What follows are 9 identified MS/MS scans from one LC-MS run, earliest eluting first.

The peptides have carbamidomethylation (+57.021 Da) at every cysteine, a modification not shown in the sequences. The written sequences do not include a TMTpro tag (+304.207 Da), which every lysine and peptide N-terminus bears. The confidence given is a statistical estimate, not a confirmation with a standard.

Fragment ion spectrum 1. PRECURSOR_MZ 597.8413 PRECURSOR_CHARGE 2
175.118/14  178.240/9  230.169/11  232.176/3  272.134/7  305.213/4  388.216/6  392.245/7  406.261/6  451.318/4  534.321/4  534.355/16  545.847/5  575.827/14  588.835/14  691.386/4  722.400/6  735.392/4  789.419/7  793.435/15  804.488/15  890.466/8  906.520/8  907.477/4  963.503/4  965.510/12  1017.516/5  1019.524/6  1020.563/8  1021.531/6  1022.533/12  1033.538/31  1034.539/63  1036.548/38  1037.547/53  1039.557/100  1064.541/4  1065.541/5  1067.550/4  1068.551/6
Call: TQTSALNR [99%]
Modified residues: only the fixed ones | Share of listed intensity explained: 17% | Bonds covered: 6 of 7 | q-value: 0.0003 | Protein: Rootletin (CROCC, Q5TZA2) | Position in protein: 1530-1537 | Order taken from the database: T3-S4
Peak assignments: 175.118: y1 | 789.419: y7 | 406.261: b1 | 534.321: b2 | 722.400: b4 | 793.435: b5 | 906.520: b6 | 1020.563: b7 | 272.134: y2-NH3 | 588.835: prec-H2O²⁺ | 305.213: whole tag

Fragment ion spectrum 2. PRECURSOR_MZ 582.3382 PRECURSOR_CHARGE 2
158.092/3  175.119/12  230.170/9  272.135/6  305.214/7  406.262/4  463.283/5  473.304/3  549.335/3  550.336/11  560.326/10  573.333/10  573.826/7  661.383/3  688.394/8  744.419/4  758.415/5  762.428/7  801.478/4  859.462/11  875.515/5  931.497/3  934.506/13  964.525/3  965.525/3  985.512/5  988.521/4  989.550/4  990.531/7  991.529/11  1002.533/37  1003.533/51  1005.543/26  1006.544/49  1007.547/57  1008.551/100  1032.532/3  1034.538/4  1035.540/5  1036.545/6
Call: TGPQLTSR [90%] or PATSTLNR [5%]
More than one sequence is compatible with the scan.
Modified residues: only the fixed ones | Share of listed intensity explained: 13% | Bonds covered: 5 of 7 | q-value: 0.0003 | Protein: Protein DENND6A (DENND6A, Q8IWF6) | Position in protein: 489-496 | Order taken from the database: P3-Q4, T6-S7
Peak assignments (first sequence): 175.119: y1 | 758.415: y7 | 406.262: b1 | 463.283: b2 | 688.394: b4 | 801.478: b5 | 989.550: b7 | 158.092: y1-NH3 | 573.333: prec-H2O²⁺ | 573.826: prec-NH3²⁺ | 305.214: whole tag

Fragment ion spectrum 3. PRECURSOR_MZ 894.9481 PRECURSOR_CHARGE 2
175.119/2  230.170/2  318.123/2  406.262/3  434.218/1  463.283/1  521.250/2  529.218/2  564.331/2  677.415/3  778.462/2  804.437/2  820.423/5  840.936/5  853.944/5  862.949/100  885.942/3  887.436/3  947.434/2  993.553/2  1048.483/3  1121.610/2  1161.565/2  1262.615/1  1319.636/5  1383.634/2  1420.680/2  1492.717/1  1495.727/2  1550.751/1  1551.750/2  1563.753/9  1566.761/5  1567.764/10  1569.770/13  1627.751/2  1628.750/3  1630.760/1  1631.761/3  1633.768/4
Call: TGTLTTNQM[Oxidation]SVCR [90%]
Modified residues: oxidation on M9 | Share of listed intensity explained: 63% | Bonds covered: 10 of 12 | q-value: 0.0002 | Order taken from the database: T6-N7, V11-C12
Peak assignments: 175.119: y1 | 434.218: y3 | 521.250: y4 | 1383.634: y12 | 406.262: b1 | 463.283: b2 | 564.331: b3 | 677.415: b4 | 778.462: b5 | 993.553: b7 | 1121.610: b8 | 318.123: y2-NH3 | 947.434: y8-CH4SO | 1048.483: y9-CH4SO | 1161.565: y10-CH4SO | 1262.615: y11-CH4SO | 1319.636: y12-CH4SO | 862.949: prec-CH4SO²⁺ | 885.942: prec-H2O²⁺

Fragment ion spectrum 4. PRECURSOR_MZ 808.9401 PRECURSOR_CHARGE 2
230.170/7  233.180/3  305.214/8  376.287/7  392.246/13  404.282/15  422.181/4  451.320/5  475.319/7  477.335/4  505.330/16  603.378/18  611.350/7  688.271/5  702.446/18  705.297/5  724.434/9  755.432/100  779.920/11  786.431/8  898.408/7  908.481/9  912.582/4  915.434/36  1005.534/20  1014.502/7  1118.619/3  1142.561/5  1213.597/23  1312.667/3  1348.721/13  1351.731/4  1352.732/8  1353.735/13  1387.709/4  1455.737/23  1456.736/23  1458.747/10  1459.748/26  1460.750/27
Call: VAQVPLGPECSR [99%]
Modified residues: only the fixed ones | Share of listed intensity explained: 31% | Bonds covered: 6 of 11 | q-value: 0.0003 | Protein: Glypican-1 (GPC1, P35052) | Position in protein: 237-248 | Order taken from the database: P5-L6, G7-E9, C10-R12
Peak assignments: 422.181: y3 | 705.297: y6 | 915.434: y8 | 1014.502: y9 | 1142.561: y10 | 1213.597: y11 | 404.282: b1 | 475.319: b2 | 603.378: b3 | 702.446: b4 | 912.582: b6 | 688.271: y6-NH3 | 898.408: y8-NH3 | 376.287: a1 | 305.214: whole tag

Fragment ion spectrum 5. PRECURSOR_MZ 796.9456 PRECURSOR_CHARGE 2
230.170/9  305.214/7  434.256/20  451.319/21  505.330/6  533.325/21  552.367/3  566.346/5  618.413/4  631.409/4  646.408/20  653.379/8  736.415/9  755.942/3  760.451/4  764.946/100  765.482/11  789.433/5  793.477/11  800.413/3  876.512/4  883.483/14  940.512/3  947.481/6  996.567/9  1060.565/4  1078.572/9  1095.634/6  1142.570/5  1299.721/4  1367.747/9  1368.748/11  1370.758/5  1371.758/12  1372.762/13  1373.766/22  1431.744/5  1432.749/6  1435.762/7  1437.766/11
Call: EVIFM[Oxidation]SDK [99%]
Modified residues: oxidation on M5 | Share of listed intensity explained: 70% | Bonds covered: 7 of 7 | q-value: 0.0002 | Protein: Deoxycytidylate deaminase (DCTD, P32321) | Position in protein: 124-131 | Order taken from the database: none
Peak assignments: 451.319: y1 | 566.346: y2 | 653.379: y3 | 800.413: y4 | 947.481: y5 | 1060.565: y6 | 434.256: b1 | 533.325: b2 | 646.408: b3 | 793.477: b4 | 940.512: b5 | 1142.570: b7 | 736.415: y4-CH4SO | 883.483: y5-CH4SO | 996.567: y6-CH4SO | 1095.634: y7-CH4SO | 876.512: b5-CH4SO | 1078.572: b7-CH4SO | 505.330: a2 | 618.413: a3 | 765.482: a4 | 764.946: prec-CH4SO²⁺ | 305.214: whole tag

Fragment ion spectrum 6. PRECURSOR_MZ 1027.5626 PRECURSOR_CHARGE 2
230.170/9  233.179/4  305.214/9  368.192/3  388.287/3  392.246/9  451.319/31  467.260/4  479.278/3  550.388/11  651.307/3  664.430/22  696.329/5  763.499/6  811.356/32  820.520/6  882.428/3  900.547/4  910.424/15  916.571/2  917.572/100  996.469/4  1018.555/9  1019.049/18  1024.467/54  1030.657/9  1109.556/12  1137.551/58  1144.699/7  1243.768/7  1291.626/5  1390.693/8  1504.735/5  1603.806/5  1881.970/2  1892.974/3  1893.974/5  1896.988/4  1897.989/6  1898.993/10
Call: SSGCDVNLPGVNVK [99%]
Modified residues: only the fixed ones | Share of listed intensity explained: 90% | Bonds covered: 12 of 13 | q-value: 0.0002 | Protein: Neuroblast differentiation-associated protein AHNAK (AHNAK, Q09666) | Position in protein: 5499-5512 | Order taken from the database: G3-C4
Peak assignments: 451.319: y1 | 550.388: y2 | 664.430: y3 | 763.499: y4 | 820.520: y5 | 917.572: y6 | 1030.657: y7 | 1144.699: y8 | 1243.768: y9 | 392.246: b1 | 479.278: b2 | 696.329: b4 | 811.356: b5 | 910.424: b6 | 1024.467: b7 | 1137.551: b8 | 1291.626: b10 | 1390.693: b11 | 1504.735: b12 | 1603.806: b13 | 900.547: y6-NH3 | 882.428: a6 | 996.469: a7 | 1109.556: a8 | 1018.555: prec-H2O²⁺ | 1019.049: prec-NH3²⁺ | 368.192: internal PGVN | 467.260: internal PGVNV | 305.214: whole tag

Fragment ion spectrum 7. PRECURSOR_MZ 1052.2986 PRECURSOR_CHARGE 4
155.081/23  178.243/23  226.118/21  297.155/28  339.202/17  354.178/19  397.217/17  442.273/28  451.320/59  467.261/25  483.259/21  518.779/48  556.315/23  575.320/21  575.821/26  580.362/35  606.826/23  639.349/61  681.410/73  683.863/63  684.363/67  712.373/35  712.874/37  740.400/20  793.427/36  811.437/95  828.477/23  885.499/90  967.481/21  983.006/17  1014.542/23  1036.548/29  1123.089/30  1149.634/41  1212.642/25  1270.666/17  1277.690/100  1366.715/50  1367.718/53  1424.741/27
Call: HGGPSAPGALQPLTSGSAGPAQPGSVAGAGPGPTEGFTEK [90%]
Modified residues: only the fixed ones | Share of listed intensity explained: 91% | Bonds covered: 17 of 39 | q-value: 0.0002 | Protein: Zinc finger SWIM domain-containing protein 8 (ZSWIM8, A7E2V4) | Position in protein: 1044-1083 | Order taken from the database: P4-S5, P7-G8, P12-A29, P31-G32, P33-T34
Peak assignments: 451.320: y1 | 580.362: y2 | 681.410: y3 | 828.477: y4 | 885.499: y5 | 1014.542: y6 | 1212.642: y8 | 606.826: y8²⁺ | 1366.715: y10 | 683.863: y10²⁺ | 712.373: y11²⁺ | 442.273: b1 | 556.315: b3 | 740.400: b5 | 811.437: b6 | 483.259: b8²⁺ | 1036.548: b9 | 518.779: b9²⁺ | 1149.634: b10 | 575.320: b10²⁺ | 1277.690: b11 | 639.349: b11²⁺ | 793.427: b6-H2O | 397.217: b6-H2O²⁺ | 155.081: internal GP | 226.118: internal QP | 297.155: internal PAQ | 339.202: internal LQP | 354.178: internal GPAQ | 467.261: internal PGALQ | 575.821: b10²⁺ 13C | 684.363: y10²⁺ 13C | 712.874: y11²⁺ 13C | 1367.718: y10 13C

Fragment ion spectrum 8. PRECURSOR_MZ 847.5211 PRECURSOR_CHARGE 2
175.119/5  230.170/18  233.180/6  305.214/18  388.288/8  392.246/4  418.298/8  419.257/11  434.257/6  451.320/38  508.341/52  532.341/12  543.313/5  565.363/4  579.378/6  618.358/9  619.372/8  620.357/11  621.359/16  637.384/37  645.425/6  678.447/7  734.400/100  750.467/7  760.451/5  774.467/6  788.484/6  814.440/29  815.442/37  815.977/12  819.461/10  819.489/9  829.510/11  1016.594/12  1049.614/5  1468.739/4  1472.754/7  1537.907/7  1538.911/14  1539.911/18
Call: NLLELEVQK [99%]
Modified residues: only the fixed ones | Share of listed intensity explained: 20% | Bonds covered: 7 of 8 | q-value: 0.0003 | Protein: Outer kinetochore KNL1 complex subunit KNL1 (KNL1, Q8NG31) | Position in protein: 2098-2106 | Order taken from the database: L5-E6
Peak assignments: 451.320: y1 | 579.378: y2 | 678.447: y3 | 1049.614: y6 | 419.257: b1 | 532.341: b2 | 645.425: b3 | 774.467: b4 | 1016.594: b6 | 305.214: whole tag

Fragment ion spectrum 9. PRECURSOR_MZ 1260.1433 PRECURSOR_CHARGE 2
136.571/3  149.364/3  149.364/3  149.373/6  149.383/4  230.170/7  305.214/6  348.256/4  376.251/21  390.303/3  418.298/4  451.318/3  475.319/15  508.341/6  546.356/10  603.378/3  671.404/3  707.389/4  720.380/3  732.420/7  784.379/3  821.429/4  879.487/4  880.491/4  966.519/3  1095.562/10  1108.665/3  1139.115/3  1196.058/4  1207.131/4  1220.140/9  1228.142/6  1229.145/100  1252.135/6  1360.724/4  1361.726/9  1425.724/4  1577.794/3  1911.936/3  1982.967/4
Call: AVAGEFSEPVTLETPAFM[Oxidation]FR [90%]
Modified residues: oxidation on M18 | Share of listed intensity explained: 34% | Bonds covered: 9 of 19 | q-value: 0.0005 | Protein: Fibronectin type III and SPRY domain-containing protein 1 (FSD1, Q9BTV5) | Position in protein: 252-271 | Order taken from the database: P9-T14, P15-R20
Peak assignments: 784.379: y6 | 376.251: b1 | 475.319: b2 | 546.356: b3 | 603.378: b4 | 732.420: b5 | 879.487: b6 | 966.519: b7 | 1095.562: b8 | 720.380: y6-CH4SO | 821.429: y7-CH4SO | 1360.724: y12-CH4SO | 348.256: a1 | 1228.142: prec-CH4SO²⁺ | 305.214: whole tag | 880.491: b6 13C

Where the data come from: Species: Homo sapiens. Sample details: strain: GSC456; material: glioblastoma stem cells; health: glioblastoma; fraction: 04. Digestion: trypsin. Spectra were recorded on Orbitrap Fusion Lumos using HCD fragmentation.